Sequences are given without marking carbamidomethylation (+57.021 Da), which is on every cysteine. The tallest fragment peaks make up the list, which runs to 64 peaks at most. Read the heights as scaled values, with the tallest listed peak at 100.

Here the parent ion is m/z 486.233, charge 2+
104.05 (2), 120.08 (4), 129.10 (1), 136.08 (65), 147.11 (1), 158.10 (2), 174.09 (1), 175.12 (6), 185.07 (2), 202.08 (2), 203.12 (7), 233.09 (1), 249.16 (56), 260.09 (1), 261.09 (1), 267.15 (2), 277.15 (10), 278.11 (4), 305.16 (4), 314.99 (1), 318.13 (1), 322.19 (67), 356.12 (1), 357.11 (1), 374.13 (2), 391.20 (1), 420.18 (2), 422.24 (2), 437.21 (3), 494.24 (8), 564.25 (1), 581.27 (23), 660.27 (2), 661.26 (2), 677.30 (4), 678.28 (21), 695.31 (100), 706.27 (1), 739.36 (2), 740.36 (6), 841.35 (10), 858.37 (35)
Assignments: 175.12 y1 +R | 322.19 y2 +F | 437.21 y3 +D | 494.24 y4 +G | 581.27 y5 +S | 695.31 y6 +N | 858.37 y7 +Y | 277.15 b2 +LY | 391.20 b3 +N | 305.16 y2-NH3 | 420.18 y3-NH3 | 677.30 y6-H2O | 678.28 y6-NH3 | 841.35 y7-NH3 | 249.16 a2 | 174.09 internal NS-CO | 202.08 internal NS | 260.09 internal SGD | 278.11 internal YN | 374.13 internal NSGD | 120.08 Imm-F | 136.08 Imm-Y
Matches:
- LYNSGDFR, 0.99
PTMs: none
Monoisotopic mass: 970.4508 Da
Cleavages seen: 7 of 7
Measured neutral mass: 970.451 Da
Order not shown by the fragments: none

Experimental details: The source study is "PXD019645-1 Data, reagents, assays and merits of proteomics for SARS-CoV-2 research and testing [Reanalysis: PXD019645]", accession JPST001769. For digestion, trypsin was used. Source instrument: Orbitrap Fusion Lumos.